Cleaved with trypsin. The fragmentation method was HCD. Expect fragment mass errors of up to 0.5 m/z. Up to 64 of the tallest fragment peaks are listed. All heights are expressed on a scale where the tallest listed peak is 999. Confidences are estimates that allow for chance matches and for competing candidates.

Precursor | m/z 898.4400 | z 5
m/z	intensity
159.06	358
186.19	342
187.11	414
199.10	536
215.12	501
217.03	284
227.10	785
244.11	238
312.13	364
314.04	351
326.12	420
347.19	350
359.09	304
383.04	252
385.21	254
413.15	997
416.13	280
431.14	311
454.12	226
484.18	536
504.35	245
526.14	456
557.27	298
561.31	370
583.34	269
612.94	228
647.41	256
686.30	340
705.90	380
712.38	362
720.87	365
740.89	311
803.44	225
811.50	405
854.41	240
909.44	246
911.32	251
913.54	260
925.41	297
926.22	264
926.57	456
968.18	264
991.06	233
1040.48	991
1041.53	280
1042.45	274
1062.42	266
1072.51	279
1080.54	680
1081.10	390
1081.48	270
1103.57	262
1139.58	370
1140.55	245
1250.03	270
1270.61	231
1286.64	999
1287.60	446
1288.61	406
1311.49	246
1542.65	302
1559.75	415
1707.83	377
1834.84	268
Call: DTLTISGKPEVTC(cam)VVVDVGQDDPEVQFSWFVDNVEVHTAR
Probability correct: 90%
Modifications: carbamidomethylation on C13
Calculated monoisotopic mass: 4487.1591 Da
Precursor error: +1.0 ppm
Matched intensity: 45%
Backbone bonds with an ion: 16 of 39
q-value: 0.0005
Measured neutral mass: 4487.164 Da
Stretches of unproven order: D1-T2, L3-T4, I5-P9, E10-D22, P23-V25, S28-W29, T38-R40
Annotated peaks:
  1286.64 y11
  413.15 b4-H2O
  1040.48 y9
  1080.54 y18^2
  484.18 y4
  199.10 b2-H2O
  1287.60 y11+i
  1559.75 y13
  811.50 y7
  1139.58 y10
  312.13 b3-H2O
  712.38 y6
  159.06 immonium W
  347.19 y3
  431.14 b4
  925.41 y8
  217.03 b2
  1041.53 y9+i
  583.34 y5
  1834.84 y15
  913.54 b9
  1140.55 y10+i
  854.41 y14^2
  612.94 b12-H2O^2